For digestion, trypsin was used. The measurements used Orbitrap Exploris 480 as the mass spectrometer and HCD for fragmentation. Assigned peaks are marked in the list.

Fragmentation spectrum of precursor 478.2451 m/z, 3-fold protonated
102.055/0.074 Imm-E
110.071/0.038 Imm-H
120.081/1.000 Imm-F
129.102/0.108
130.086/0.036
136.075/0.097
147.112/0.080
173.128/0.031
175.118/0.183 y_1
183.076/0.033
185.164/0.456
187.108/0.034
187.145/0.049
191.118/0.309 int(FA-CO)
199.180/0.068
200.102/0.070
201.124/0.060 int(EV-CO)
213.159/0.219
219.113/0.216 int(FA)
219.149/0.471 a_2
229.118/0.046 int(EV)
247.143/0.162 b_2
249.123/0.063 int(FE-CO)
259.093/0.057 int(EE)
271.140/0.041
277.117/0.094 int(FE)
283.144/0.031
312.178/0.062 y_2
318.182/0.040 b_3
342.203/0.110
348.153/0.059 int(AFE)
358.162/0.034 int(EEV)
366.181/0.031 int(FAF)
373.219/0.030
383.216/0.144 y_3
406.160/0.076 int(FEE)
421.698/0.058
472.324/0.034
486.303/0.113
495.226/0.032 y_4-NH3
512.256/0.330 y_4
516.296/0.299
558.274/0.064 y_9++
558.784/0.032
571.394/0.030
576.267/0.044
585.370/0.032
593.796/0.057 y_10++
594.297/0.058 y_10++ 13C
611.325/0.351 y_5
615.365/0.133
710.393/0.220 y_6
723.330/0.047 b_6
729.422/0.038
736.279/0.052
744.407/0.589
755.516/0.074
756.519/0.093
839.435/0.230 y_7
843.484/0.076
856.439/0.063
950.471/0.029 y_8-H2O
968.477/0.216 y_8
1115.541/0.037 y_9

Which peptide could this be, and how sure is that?
VFAFEEVVEAHR
Confidence in the match: secure, 99%

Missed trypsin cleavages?
There are none.

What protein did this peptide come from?
Quinone oxidoreductase (RL1276, Q1MJT8, Rhizobium johnstonii), residues 305 to 316; number of other genes with the same peptide: 5.

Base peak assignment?
The m/z 120.081 peak is Imm-F, meaning the immonium ion of phenylalanine.